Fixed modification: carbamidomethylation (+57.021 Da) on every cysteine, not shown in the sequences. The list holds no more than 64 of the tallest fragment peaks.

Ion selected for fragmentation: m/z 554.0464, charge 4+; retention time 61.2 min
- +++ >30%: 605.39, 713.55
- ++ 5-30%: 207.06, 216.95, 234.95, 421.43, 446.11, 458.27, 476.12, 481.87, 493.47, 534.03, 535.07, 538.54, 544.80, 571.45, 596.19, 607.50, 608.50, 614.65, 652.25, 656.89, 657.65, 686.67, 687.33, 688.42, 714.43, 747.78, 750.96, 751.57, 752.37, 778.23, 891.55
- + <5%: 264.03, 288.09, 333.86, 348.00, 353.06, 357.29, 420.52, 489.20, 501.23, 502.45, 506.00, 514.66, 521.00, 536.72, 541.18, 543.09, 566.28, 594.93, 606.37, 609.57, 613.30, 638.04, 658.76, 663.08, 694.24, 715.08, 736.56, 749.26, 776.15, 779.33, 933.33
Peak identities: y10^2 605.39, y11^2 +Y 687.33, y12^2 +Q 750.96, y13^3 +V 534.03, b5 613.30
Top candidate: ELQELVQYPVEHPDKFLK with an M+1 precursor
Chance of being right: 90%
Elemental formula: C103H158N24O30
Monoisotopic mass: 2211.1576 Da
Measured neutral mass: 2212.156 Da (M+1 peak)

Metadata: The protein sample was treated with trypsin for digestion. Dissociation method: CID. MS2 resolution: low (0.5 m/z tolerance).